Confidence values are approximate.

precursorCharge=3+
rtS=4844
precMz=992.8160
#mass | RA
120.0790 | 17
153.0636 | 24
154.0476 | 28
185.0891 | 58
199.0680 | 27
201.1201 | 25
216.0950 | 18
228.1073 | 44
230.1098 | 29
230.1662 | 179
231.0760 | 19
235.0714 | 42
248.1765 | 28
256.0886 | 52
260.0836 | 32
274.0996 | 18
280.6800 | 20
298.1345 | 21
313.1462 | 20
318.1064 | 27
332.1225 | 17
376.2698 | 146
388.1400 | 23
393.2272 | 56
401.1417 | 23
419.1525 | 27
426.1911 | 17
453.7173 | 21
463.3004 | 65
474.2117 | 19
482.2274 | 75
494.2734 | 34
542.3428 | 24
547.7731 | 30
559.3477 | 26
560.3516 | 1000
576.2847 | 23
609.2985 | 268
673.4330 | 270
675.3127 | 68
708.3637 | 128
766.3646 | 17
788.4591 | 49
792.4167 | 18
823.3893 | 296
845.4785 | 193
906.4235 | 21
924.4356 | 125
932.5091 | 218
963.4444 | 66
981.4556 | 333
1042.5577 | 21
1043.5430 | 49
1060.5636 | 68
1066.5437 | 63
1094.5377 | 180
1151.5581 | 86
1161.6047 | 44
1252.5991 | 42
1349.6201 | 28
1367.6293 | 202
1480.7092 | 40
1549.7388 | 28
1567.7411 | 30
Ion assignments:
y1 +K[+229.1629]: 376.2698
y2 +S: 463.3004
y3 +P: 560.3516
y3^2+: 280.6800
y4 +L: 673.4330
y5 +D: 788.4591
y6 +G: 845.4785
y7 +S: 932.5091
y8 +Q: 1060.5636
y9 +T: 1161.6047
b1 +[+229.1629]-Y: 393.2272
b2 +T: 494.2734
b3 +D: 609.2985
b4 +V: 708.3637
b5 +D: 823.3893
b6 +T: 924.4356
b7 +G: 981.4556
b8 +L: 1094.5377
b9 +G: 1151.5581
b10 +T: 1252.5991
b11 +D: 1367.6293
b12 +L: 1480.7092
b13 +S: 1567.7411
y3-H2O: 542.3428
y8-H2O: 1042.5577
y8-NH3: 1043.5430
b6-H2O: 906.4235
b7-H2O: 963.4444
b11-H2O: 1349.6201
b13-H2O: 1549.7388
a8: 1066.5437
int(PS): 185.0891
int(LS): 201.1201
int(QS): 216.0950
int(TQ): 230.1098
int(SM[+15.9949]): 235.0714
int(DTG-H2O): 256.0886
int(SGD): 260.0836
int(DTG): 274.0996
int(QSGD): 388.1400
cleaved tag: 230.1662
Best hit: [+229.1629]-YTDVDTGLGTDLSM[+15.9949]TTQSGDLPSK[+229.1629], 0.99
Mass error: -14.3 ppm | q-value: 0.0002

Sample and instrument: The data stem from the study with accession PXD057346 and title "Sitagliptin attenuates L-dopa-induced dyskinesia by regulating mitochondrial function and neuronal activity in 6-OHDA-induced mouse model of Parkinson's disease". In terms of species, the sample is from Mus musculus. enzyme=trypsin. Fragmentation was carried out by HCD, with Orbitrap Exploris 240 as the instrument.